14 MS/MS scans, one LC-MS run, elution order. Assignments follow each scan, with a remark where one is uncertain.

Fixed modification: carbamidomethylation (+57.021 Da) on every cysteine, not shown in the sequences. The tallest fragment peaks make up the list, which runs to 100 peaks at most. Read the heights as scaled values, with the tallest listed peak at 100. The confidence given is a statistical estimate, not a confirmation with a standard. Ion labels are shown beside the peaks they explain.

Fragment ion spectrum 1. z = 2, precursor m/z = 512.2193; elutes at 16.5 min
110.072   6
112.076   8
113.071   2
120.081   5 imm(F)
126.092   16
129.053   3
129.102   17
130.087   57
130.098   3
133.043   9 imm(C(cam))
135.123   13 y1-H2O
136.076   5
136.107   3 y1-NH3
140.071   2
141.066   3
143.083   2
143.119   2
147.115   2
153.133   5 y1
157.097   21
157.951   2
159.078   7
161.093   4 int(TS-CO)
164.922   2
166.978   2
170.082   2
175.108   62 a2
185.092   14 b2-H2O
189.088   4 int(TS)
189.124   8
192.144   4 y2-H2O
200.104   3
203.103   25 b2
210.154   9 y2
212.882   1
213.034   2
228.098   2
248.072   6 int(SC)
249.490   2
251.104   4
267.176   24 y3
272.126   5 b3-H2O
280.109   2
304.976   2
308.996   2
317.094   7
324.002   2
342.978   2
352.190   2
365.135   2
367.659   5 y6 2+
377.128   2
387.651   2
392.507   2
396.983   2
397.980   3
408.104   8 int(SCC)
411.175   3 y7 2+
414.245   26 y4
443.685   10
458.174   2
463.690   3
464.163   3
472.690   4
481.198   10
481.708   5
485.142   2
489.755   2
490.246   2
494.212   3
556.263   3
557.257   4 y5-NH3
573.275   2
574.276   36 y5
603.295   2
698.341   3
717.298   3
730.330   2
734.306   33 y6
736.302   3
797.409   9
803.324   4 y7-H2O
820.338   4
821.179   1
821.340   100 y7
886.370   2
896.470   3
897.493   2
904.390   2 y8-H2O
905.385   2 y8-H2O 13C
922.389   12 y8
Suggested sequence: TTSCCFGGK(+6)
Estimated confidence: 99%
Mass error: -1.6 ppm

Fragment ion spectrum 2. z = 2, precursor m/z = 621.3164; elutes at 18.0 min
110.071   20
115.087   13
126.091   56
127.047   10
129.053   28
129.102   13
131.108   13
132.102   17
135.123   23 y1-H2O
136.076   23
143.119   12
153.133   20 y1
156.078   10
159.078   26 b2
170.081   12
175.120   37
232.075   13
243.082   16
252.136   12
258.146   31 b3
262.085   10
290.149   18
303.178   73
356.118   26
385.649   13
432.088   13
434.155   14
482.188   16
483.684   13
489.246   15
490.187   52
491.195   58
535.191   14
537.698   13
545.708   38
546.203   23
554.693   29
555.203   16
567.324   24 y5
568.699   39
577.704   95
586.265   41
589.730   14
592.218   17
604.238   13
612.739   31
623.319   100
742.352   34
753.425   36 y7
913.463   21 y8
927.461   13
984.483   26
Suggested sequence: TGVACSVSQAQK(+6)
Estimated confidence: 90%
Mass error: +0.4 ppm

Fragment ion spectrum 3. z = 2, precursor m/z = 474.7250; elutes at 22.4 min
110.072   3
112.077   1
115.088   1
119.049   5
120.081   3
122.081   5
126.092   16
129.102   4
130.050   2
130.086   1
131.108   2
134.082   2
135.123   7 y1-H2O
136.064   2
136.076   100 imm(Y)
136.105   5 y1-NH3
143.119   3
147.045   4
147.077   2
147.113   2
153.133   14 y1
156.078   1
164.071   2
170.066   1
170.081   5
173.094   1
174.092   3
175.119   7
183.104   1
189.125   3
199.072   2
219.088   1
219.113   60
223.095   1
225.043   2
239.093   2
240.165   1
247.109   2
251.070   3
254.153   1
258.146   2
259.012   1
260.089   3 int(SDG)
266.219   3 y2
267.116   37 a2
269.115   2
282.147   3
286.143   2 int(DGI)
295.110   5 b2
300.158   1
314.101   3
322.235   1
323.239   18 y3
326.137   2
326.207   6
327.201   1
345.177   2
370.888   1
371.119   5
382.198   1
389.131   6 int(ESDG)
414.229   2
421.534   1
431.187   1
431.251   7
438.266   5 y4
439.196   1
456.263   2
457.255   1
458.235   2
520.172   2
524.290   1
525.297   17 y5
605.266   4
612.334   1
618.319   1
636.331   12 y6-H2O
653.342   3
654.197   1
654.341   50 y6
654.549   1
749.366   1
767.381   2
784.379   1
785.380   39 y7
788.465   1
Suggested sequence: YMESDGIK(+6)
Estimated confidence: 99%
Mass error: -1.2 ppm

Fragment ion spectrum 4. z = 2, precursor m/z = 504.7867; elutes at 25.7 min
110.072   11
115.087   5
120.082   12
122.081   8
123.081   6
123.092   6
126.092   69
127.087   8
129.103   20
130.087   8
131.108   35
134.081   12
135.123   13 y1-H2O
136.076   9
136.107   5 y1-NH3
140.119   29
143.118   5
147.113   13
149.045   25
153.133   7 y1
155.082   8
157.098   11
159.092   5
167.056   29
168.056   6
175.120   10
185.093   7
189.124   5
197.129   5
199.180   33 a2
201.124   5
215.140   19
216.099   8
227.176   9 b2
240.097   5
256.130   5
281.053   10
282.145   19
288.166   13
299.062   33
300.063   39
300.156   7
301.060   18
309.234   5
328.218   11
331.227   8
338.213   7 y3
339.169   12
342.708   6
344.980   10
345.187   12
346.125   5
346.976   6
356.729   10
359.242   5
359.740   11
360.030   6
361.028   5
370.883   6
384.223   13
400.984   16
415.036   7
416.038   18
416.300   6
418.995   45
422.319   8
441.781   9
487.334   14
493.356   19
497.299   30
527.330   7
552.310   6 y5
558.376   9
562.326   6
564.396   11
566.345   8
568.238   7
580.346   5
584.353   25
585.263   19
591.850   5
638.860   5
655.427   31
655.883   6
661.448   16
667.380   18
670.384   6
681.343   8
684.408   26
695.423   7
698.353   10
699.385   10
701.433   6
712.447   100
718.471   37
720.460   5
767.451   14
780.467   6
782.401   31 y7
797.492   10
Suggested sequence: LITEDVQGK(+6)
Estimated confidence: 65%
Other possibilities: none of these 35%

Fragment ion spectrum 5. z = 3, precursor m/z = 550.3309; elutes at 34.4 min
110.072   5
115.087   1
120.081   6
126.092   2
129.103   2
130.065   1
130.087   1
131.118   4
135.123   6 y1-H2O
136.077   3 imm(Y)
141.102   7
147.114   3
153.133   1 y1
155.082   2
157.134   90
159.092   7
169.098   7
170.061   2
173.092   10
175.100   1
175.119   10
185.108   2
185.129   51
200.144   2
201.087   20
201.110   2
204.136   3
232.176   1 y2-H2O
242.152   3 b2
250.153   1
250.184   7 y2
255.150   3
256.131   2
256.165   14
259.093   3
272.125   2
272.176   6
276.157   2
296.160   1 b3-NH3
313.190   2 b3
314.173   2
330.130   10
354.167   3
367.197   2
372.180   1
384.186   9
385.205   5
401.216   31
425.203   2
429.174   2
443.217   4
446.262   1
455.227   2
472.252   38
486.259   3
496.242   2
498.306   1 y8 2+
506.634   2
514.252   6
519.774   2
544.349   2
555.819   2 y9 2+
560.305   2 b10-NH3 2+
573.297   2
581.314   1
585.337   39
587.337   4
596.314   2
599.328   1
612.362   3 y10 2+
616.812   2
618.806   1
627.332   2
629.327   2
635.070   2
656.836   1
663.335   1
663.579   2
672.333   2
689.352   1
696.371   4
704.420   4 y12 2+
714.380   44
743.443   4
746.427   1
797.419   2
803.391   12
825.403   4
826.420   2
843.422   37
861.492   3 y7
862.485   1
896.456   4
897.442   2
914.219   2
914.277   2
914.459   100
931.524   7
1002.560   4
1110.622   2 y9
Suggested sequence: IQALLDK(+6)YNAEK(+6)PK(+6)
Estimated confidence: 55%
Other possibilities: none of these 45%

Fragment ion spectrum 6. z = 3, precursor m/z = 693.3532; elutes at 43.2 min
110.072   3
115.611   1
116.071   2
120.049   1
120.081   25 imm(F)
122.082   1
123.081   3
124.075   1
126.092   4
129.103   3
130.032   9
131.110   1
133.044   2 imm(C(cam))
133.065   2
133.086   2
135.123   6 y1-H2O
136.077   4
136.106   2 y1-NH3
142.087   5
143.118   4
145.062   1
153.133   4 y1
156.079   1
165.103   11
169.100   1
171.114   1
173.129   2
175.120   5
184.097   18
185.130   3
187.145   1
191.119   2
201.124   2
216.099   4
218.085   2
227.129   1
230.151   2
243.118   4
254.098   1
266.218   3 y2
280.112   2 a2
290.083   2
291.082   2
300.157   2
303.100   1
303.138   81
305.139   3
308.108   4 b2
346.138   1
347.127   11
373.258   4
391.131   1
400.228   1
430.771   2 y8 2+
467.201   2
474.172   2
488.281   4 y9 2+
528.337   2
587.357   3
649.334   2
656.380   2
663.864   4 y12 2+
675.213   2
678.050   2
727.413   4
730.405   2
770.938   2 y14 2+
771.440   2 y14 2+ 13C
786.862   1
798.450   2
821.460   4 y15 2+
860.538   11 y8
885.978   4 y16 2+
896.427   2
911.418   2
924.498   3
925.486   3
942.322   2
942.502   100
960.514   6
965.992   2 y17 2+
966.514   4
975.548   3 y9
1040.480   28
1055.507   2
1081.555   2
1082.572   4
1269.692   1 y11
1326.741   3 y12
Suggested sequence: FCETTIGCK(+6)DPAQGQLLK(+6)
Estimated confidence: 95%
Mass error: +0.1 ppm

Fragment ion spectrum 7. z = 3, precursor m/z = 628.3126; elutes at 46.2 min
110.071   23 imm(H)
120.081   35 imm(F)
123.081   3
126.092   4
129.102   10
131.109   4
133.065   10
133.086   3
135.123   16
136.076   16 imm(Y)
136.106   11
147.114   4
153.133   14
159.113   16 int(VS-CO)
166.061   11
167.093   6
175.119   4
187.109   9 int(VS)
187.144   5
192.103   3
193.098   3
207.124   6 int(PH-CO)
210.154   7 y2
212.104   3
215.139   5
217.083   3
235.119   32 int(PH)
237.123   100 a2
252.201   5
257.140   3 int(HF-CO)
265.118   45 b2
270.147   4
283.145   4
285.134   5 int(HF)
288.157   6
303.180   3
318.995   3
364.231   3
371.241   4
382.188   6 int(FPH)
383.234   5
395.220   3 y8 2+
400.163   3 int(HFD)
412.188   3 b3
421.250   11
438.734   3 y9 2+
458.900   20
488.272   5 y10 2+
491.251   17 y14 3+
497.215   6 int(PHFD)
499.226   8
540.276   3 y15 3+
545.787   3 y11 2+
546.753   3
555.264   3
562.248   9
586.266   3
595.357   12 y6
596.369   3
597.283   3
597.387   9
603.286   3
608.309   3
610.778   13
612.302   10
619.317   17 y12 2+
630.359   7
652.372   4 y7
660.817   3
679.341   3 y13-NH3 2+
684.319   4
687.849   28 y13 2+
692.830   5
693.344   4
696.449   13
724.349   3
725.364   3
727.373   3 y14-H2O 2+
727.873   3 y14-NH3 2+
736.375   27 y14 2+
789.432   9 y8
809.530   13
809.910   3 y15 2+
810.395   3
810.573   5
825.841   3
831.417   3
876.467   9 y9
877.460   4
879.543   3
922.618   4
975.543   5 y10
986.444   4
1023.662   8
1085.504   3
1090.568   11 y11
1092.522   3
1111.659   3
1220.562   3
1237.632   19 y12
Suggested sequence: TYFPHFDVSHGSAQVK(+6)G
Estimated confidence: 99%
Mass error: +2.9 ppm

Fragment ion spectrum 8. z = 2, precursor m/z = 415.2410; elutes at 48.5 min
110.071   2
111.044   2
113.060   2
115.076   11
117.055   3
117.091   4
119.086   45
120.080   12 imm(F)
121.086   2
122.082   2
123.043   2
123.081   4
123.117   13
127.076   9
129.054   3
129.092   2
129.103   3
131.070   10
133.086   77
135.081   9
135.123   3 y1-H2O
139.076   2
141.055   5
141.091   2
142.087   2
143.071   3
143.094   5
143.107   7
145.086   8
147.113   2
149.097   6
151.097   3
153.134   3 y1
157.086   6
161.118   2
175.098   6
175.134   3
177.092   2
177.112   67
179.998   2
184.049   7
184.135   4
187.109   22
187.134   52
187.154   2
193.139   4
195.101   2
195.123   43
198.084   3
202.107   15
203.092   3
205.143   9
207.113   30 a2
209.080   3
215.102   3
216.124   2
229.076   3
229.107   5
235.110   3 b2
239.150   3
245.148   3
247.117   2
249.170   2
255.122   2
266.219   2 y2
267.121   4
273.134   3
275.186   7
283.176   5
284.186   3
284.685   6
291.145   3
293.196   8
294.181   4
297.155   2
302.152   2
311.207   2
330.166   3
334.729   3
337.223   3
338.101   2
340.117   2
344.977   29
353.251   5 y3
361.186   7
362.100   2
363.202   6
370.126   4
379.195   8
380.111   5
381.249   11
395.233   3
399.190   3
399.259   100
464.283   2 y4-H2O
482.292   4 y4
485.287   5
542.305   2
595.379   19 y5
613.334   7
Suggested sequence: SFLESLK(+6)
Estimated confidence: 60%
Other possibilities: none of these 40%

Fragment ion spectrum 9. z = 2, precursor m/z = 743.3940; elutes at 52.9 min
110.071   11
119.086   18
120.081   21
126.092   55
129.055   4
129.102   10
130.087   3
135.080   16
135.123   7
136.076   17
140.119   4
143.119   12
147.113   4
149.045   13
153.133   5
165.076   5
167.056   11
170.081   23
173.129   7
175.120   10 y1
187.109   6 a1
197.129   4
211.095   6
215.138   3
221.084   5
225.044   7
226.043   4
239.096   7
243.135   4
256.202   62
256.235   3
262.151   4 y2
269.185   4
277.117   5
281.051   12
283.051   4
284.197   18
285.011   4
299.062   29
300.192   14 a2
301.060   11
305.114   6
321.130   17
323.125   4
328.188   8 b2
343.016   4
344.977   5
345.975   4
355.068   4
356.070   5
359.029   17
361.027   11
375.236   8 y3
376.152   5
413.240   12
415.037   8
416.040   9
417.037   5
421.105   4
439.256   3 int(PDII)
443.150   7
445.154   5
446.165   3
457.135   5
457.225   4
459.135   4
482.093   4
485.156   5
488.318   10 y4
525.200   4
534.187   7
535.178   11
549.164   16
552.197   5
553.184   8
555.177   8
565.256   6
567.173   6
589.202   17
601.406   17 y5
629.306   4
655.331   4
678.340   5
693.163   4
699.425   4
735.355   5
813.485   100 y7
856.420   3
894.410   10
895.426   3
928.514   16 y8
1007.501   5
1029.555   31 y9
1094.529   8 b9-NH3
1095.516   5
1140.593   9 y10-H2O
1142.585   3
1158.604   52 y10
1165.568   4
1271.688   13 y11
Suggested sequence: K(mal)LETDPDIIISR
Estimated confidence: 90%
Mass error: +0.8 ppm; Termini: one end was not made by the enzyme

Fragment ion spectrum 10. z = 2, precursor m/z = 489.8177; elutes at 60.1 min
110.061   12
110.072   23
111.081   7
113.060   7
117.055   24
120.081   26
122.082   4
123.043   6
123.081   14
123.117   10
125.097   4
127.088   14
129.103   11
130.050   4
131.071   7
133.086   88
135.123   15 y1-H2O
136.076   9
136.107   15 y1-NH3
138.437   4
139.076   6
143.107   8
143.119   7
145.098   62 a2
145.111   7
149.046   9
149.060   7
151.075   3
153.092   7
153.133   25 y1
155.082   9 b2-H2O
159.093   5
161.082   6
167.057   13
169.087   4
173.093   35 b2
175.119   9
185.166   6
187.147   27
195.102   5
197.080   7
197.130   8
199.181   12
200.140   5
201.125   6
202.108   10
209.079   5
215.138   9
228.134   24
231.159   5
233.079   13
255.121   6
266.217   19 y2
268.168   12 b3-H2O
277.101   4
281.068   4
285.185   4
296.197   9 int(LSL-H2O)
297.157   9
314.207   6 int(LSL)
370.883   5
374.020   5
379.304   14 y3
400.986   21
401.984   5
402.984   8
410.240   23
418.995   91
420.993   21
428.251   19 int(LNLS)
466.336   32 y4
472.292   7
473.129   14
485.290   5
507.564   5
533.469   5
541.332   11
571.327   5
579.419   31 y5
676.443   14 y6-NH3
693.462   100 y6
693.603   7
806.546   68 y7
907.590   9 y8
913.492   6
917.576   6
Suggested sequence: ATLNLSLLK(+6)
Estimated confidence: 99%
Mass error: -0.8 ppm

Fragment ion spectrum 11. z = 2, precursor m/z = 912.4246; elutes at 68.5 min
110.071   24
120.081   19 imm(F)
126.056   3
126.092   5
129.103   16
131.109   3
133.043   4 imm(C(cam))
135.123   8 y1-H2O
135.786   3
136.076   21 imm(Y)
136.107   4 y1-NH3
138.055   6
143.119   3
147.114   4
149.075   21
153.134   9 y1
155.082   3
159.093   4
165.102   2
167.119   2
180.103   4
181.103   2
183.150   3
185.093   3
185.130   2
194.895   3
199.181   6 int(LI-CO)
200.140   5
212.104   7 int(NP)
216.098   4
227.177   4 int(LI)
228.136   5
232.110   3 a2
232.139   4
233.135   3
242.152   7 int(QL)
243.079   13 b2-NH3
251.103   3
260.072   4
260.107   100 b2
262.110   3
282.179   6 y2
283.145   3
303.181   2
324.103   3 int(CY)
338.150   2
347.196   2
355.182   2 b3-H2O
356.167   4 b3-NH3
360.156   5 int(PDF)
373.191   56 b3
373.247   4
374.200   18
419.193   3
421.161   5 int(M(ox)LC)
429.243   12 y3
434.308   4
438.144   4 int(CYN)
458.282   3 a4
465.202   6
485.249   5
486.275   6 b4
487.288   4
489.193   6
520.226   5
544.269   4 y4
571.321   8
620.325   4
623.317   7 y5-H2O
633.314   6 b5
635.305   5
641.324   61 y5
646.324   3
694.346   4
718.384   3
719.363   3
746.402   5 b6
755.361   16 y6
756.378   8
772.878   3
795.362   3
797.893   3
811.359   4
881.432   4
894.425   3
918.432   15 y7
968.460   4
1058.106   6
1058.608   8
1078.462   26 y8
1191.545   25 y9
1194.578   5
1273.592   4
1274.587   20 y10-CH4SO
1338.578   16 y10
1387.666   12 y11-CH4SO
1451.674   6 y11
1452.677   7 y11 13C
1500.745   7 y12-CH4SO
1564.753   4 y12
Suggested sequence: MQLIM(ox)LCYNPDFEK(+6)
Estimated confidence: 99%
Mass error: -2.9 ppm

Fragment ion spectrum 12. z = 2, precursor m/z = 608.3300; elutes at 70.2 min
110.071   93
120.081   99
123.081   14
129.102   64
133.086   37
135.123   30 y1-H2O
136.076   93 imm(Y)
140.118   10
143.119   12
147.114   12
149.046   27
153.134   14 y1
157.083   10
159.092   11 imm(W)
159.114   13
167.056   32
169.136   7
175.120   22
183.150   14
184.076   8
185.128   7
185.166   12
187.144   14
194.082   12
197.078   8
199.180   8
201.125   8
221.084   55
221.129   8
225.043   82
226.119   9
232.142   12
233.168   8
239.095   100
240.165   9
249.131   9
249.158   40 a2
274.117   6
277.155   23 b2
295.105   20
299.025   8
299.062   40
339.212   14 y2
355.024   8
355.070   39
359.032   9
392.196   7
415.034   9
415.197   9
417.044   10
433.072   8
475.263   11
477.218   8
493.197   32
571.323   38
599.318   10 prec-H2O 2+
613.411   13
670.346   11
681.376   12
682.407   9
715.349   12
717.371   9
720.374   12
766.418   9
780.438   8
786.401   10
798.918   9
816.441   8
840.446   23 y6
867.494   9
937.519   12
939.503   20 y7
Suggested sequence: LYVSWVEWK(+6)
Estimated confidence: 45%
Other possibilities: none of these 55%

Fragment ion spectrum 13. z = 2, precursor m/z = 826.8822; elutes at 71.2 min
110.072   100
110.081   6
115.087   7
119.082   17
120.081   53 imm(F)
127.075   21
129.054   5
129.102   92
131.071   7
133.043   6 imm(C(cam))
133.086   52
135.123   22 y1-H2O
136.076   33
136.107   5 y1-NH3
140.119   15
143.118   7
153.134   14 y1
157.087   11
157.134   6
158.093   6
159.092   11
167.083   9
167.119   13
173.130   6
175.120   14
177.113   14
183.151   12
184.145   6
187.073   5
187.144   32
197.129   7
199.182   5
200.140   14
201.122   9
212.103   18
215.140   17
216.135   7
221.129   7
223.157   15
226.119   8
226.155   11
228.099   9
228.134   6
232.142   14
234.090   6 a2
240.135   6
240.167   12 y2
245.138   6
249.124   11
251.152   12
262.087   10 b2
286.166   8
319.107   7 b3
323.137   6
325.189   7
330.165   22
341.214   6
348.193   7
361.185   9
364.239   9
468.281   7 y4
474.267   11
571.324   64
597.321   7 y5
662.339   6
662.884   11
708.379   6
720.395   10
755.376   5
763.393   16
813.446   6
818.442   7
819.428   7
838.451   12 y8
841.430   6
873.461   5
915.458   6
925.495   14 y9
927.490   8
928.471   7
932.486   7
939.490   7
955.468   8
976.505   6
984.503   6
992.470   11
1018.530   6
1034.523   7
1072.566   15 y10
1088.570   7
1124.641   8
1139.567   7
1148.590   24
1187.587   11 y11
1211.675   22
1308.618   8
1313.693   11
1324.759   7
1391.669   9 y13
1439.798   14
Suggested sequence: TCGFDFSGALEDISK(+6)
Estimated confidence: 90%
Mass error: +0.2 ppm

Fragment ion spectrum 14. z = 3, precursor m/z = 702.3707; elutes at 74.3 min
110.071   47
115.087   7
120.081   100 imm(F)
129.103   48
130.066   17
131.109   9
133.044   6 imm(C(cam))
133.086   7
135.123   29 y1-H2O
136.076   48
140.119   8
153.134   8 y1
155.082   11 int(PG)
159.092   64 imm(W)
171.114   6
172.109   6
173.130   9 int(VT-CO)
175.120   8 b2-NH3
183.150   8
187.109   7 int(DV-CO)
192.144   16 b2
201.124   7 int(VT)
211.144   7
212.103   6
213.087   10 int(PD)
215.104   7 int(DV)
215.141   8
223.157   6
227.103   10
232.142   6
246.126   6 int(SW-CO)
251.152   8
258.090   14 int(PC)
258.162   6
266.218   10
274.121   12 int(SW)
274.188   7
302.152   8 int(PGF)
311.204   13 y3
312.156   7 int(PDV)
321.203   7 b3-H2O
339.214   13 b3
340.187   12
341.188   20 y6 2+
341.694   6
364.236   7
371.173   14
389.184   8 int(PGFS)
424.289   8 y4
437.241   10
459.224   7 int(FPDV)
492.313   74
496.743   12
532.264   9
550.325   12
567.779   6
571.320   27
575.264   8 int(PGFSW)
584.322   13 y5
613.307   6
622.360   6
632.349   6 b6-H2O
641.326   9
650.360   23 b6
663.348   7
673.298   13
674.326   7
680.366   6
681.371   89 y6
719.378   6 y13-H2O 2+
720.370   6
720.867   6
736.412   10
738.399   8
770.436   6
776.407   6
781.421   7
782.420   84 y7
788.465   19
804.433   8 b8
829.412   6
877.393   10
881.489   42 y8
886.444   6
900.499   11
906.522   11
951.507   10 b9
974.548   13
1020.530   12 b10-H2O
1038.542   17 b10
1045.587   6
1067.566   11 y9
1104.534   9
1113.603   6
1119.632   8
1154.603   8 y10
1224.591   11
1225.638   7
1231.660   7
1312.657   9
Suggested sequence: GK(+6)FPDVPGFSWVTPCISAK(+6)
Estimated confidence: 99%
Mass error: +2.3 ppm

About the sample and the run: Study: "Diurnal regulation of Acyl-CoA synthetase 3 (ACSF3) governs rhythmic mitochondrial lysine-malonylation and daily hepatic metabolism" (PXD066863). Sample origin: Mus musculus. The study asks how the mitochondrial enzyme ACSF3 drives daily rhythms of protein lysine malonylation and hepatic metabolism. Livers from control shRNA and Acsf3 knockdown mice were collected around the clock, spiked with a common heavy SILAC liver reference, and malonylated peptides were enriched and quantified. Conditions of this sample: material: liver; genotype: Acsf3 knockdown (sh-Acsf3); time: 21 hour; extract: anti-malonyl-lysine antibody enrichment; spike-in: heavy SILAC liver reference mix. Enzymatic digestion was performed using trypsin. Setup: Orbitrap Exploris 480, HCD.